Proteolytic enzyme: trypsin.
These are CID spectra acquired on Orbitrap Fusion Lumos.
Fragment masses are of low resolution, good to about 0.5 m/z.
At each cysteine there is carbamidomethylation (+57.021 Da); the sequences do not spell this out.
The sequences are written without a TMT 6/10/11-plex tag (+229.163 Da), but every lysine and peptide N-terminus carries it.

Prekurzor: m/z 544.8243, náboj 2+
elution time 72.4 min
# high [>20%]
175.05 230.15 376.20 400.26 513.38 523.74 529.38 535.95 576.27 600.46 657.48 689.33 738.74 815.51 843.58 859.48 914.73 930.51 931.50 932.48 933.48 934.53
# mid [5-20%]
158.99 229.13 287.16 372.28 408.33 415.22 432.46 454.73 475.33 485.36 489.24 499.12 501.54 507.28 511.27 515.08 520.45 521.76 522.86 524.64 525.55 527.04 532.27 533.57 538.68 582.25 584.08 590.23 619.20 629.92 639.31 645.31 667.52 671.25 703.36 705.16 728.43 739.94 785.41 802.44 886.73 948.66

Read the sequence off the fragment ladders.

The precursor ion at m/z 544.8243 carries charge 2+, so its neutral mass is 1087.634 Da.

y ladder (C-terminus first), start = water + proton (19.018):
y1 175.05: +156.03 = R
y3 432.46: +257.41 = a gap (could be A + W, or C(+57.02) + P, or E + Q, or R + T, in either order)
y4 489.24: +56.78 = G
y5 576.27: +87.03 = S
y6 689.33: +113.06 = L/I
y7 802.44: +113.11 = L/I
Gap between the last y ion and the whole peptide (MH+): 286.20 = G with the terminal +229.16

b-ion ladder, read starting at the N-terminus, from a single proton (1.007):
b1 287.16: +286.15 = G with the terminal +229.16
b2 400.26: +113.10 = L/I
b3 513.38: +113.12 = L/I
b4 600.46: +87.08 = S
b5 657.48: +57.02 = G
b6 843.58: +186.10 = W
b7 914.73: +71.15 = A
From the final b ion to the full peptide (MH+, water subtracted): 155.90 = R

matched_peptide = GLLSGWAR; calculated_mass = 1087.634 Da. The ladders do not distinguish L from I.

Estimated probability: 0.99
Identified fragments: 535.95 precursor-H2O++; 914.73 b7; 657.48 b5; 843.58 b6; 513.38 b3; 600.46 b4; 689.33 y6; 400.26 b2; 576.27 y5; 175.05 y1; 489.24 y4; 372.28 a2; 229.13 y2-NH3; 287.16 b1; 802.44 y7; 785.41 y7-NH3; 158.99 W immonium; 485.36 a3; 639.31 b5-H2O; 432.46 y3; 415.22 y3-NH3